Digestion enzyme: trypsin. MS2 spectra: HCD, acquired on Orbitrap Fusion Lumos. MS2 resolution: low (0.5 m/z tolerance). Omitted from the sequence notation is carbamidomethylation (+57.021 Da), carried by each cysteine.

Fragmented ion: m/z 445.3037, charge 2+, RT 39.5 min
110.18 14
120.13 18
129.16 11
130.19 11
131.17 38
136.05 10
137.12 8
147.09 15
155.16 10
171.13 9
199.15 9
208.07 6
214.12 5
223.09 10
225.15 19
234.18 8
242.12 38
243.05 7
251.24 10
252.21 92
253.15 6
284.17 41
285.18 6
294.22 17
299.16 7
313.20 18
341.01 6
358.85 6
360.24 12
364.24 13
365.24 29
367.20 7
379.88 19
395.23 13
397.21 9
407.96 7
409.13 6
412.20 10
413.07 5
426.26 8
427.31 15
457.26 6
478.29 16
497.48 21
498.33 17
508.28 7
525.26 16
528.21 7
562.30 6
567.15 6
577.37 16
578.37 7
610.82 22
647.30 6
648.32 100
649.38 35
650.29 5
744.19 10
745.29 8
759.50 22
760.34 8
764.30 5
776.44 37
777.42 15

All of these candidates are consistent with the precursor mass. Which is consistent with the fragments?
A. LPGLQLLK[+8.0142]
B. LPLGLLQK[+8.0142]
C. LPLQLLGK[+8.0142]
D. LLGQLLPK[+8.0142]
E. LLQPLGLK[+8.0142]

Best fit: D
In terms of matched b and y ions, the counts are 2 for A, 3 for B, 3 for C, 8 for D and 2 for E.

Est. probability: 0.95
Annotated peaks: y1 = 155.16, a2 = 199.15, y2-H2O = 234.18, y2 = 252.21, b3 = 284.17, y3 = 365.24, b4-NH3 = 395.23, b4 = 412.20, y4 = 478.29, b5-NH3 = 508.28, b5 = 525.26, y7 = 776.44, y7 iso1 = 777.42